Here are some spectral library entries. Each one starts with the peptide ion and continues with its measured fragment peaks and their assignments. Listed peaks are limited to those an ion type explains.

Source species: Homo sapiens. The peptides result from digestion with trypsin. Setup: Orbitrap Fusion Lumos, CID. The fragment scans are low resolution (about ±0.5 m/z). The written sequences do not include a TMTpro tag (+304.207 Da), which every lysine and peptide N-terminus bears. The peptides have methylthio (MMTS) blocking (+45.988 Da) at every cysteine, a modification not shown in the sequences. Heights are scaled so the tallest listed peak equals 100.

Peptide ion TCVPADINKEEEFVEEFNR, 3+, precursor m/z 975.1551
555.23/17 b2; 565.33/23 y4; 654.31/36 b3; 694.22/16 y5; 793.24/17 y6; 798.95/21 b9++; 863.62/30 b10++; 937.41/63 b6 or y12++;
940.49/22 y7; 994.08/100 y13++; 1069.47/18 y8; 1115.69/20 b14++; 1135.72/63 y16++; 1180.30/34 b15++; 1198.41/23 y9; 1244.80/27 b16++;
1259.72/22 y18++; 1327.51/19 y10; 1375.27/33 b18++
Assignment confidence: almost certain

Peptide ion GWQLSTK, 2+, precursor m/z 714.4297
362.31/27 b1; 451.28/60 y1; 548.29/43 b2; 552.37/40 y2; 639.43/100 y3; 676.34/97 b3; 705.31/94 parent-H2O++; 752.54/84 y4;
789.45/100 b4; 880.58/27 y5; 959.51/28 b6-H2O; 977.47/36 b6; 1066.58/32 y6
Assignment confidence: almost certain

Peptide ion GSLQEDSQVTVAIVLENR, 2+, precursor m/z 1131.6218
418.20/24 y3; 449.23/22 b2; 531.27/34 y4; 630.24/27 y5; 814.47/39 y7; 819.45/22 b5; 934.48/100 b6; 935.52/38 b6 isotope;
1014.53/58 y9; 1015.50/28 y9 isotope; 1021.43/21 b7; 1113.82/48 y10; 1149.56/47 b8; 1248.57/29 b9; 1328.71/55 y12; 1430.63/22 b11-H2O;
1448.78/28 b11; 1632.80/26 b13; 1633.75/24 b13 isotope
Assignment confidence: almost certain

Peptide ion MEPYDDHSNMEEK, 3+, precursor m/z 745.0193
451.22/22 y1; 565.30/37 b2; 580.27/68 y2; 596.85/22 b7++; 640.32/55 b8++; 647.29/35 y8++; 697.41/39 b9++; 709.31/36 y3;
739.01/100 parent-H2O+++; 762.92/51 b10++; 827.21/30 b11++; 834.87/32 y11++; 940.34/27 b5; 941.18/21 b5 isotope; 1041.46/32 y6; 1055.45/51 b6
Assignment confidence: almost certain